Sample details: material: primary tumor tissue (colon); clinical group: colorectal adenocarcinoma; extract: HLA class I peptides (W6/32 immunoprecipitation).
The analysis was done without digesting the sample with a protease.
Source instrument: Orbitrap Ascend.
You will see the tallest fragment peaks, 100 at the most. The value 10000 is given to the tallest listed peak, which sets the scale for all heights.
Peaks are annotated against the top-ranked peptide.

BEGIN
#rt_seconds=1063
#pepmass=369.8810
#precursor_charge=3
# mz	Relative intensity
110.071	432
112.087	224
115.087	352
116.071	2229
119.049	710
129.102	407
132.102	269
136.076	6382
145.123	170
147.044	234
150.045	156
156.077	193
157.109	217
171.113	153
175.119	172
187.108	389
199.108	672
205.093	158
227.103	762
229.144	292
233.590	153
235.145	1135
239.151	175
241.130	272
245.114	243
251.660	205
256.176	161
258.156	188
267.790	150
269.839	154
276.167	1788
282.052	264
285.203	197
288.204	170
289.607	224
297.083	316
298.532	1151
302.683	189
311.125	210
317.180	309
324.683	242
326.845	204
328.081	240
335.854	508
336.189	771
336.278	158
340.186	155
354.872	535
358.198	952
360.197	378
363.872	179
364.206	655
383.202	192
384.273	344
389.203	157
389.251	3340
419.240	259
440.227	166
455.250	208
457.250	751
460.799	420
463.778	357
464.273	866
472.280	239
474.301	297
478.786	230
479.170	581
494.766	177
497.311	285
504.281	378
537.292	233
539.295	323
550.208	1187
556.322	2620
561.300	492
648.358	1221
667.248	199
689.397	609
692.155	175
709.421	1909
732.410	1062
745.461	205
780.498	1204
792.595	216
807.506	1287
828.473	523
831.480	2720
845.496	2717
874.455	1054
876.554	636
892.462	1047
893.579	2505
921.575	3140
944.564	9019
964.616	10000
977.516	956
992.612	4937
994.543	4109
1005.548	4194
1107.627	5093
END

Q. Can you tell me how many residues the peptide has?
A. A total of 9 residues.

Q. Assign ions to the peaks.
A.
- y(1), 132.102
- y(2), 288.204
- y(3), 389.251
- y(4), 504.281
- y(5), 561.300
- y(6), 689.397
- y(7), 845.496
- y(8), 944.564
- b(3), 419.240
- b(5)++, 302.683
- b(6)++, 360.197
- y(7)-NH3, 828.473
- y(8)-H2O++, 463.778
- y(8)-NH3++, 464.273
- a(2), 235.145
- parent-NH3+++, 364.206
- parent, 1107.627
- internal-VRK, 384.273
- internal-RKGD, 457.250
- imm(R-NH3), 112.087
- imm(Y), 136.076

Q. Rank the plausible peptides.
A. YVRKGDTRL, probability 99%

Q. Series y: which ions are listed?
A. y1, y2, y3, y4, y5, y6, y7 and y8.

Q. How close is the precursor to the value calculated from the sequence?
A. A theoretical m/z of 369.8805 puts the error at +1.4 ppm.

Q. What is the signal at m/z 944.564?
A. The peak at m/z 944.564 belongs to y(8), i.e. the last 8 residues (VRKGDTRL), charge 1+.